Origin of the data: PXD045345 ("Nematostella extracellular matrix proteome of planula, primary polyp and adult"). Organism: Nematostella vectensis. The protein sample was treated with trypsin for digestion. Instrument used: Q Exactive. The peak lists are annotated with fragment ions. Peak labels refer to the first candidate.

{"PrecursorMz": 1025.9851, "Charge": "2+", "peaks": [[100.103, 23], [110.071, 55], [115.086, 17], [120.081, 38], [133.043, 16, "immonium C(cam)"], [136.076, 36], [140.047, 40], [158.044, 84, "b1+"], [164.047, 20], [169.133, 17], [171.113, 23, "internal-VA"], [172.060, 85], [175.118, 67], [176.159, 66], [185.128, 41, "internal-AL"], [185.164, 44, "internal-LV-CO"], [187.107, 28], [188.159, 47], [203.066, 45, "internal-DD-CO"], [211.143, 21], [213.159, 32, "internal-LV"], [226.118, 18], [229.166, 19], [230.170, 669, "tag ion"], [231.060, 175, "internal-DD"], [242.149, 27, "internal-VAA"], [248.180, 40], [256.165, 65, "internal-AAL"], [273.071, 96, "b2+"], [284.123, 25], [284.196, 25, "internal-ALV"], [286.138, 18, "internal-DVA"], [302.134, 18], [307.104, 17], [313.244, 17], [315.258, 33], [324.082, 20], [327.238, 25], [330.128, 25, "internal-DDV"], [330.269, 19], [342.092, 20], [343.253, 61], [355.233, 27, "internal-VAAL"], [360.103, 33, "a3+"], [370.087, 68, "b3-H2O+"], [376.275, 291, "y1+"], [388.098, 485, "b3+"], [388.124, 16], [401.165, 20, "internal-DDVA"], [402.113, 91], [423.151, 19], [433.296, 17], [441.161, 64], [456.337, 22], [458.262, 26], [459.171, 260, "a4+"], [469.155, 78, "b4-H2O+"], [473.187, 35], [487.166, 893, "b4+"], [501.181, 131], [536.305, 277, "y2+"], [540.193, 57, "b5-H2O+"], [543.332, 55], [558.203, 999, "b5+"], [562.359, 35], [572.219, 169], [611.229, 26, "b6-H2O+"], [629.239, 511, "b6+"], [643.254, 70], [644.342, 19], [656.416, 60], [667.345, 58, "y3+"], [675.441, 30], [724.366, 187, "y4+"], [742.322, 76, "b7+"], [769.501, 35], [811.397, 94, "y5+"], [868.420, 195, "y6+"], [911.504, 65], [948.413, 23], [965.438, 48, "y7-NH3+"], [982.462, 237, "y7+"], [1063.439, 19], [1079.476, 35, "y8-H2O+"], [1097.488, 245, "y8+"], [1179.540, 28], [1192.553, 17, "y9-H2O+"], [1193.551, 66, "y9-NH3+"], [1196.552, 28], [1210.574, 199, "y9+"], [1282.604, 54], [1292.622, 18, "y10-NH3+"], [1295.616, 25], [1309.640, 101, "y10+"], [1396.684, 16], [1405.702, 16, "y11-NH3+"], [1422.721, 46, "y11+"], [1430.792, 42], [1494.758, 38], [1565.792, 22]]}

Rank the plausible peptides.
(ac)-DDDVAALVIDNGSGMC(cam)K(tmt)
Probability: 0.99
Could also be: none close

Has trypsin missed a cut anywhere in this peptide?
There are none.

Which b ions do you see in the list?
b1, b2, b3, b4, b5, b6 and b7.

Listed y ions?
y1, y2, y3, y4, y5, y6, y7, y8, y9, y10 and y11.